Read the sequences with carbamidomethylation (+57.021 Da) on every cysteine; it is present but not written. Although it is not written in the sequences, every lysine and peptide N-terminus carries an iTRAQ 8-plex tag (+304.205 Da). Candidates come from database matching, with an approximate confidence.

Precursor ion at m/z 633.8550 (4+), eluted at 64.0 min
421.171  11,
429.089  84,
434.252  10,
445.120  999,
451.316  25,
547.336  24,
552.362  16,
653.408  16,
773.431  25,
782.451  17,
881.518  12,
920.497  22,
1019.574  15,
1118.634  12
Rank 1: ELPEFVVYQEIVETTK - 99%
Elemental formula: C103[13C]14H186N24[15N]2O35
Calculated monoisotopic mass: 2531.3984 Da
Intensity explained: 15%
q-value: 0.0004
Protein match: DEAH-box helicase 37 (Dhx37, A0ABK0LZ73)
Order taken from the database: P3-E4, Y8-I11
Annotation: {"y1": 451.316, "y2": 552.362, "y3": 653.408, "y4": 782.451, "y5": 881.518, "b1": 434.252, "b2": 547.336, "b4": 773.431, "b5": 920.497, "b6": 1019.574, "b7": 1118.634}

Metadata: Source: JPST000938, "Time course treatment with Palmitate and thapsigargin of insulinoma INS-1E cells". The sample was obtained from Rattus rattus. Sample conditions: material: INS-1E insulinoma cells; strain: INS-1E. Digestion enzyme: trypsin. The fragmentation method was HCD, and the measurements were made on LTQ Orbitrap Velos.